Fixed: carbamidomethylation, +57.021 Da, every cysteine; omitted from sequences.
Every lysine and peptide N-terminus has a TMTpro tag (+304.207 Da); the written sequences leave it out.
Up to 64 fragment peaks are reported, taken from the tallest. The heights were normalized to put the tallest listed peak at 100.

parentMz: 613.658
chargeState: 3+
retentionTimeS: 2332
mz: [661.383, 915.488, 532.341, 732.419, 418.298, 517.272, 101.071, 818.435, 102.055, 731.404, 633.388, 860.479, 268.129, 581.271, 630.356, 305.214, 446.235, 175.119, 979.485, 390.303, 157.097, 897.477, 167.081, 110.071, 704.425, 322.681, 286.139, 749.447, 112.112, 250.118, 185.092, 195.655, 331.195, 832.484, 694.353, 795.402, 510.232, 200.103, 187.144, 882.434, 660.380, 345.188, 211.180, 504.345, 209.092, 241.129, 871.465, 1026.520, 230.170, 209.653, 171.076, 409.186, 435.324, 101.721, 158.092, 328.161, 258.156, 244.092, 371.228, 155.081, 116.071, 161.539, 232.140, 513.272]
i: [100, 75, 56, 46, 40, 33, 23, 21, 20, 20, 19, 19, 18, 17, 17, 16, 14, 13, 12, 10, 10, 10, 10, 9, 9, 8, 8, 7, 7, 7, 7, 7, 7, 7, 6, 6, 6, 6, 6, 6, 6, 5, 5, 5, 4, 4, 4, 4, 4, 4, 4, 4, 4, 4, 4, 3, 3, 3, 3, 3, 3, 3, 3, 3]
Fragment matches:
175.119,y1
409.186,y3
510.232,y4
581.271,y5
694.353,y6
795.402,y7
882.434,y8
979.485,y9
418.298,b1
532.341,b2
661.383,b3
732.419,b4
860.479,b5
158.092,y1-NH3
258.156,y2-CH4SO
345.188,y3-CH4SO
446.235,y4-CH4SO
517.272,y5-CH4SO
630.356,y6-CH4SO
731.404,y7-CH4SO
818.435,y8-CH4SO
915.488,y9-CH4SO
390.303,a1
504.345,a2
633.388,a3
704.425,a4
832.484,a5
157.097,int PS-CO
167.081,int PS-H2O
185.092,int PS
200.103,int AQ
244.092,int NE
268.129,int PST-H2O
286.139,int PST
101.071,immonium Q
102.055,immonium E
305.214,cleaved tag
Proposed peptides:
- LNEAQPSTIATSM[Oxidation]R: very strong, 99%
Mods: oxidation on M13; Elemental formula: C70[13C]7H132N20[15N]2O27S; Theoretical neutral mass: 1837.9529 Da; Intensity explained: 84%; Neutral mass: 1837.952 Da

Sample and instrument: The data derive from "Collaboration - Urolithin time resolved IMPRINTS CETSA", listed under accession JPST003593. Source organism: Homo sapiens. Enzyme: trypsin. Instrument: Q Exactive (fragmentation by HCD).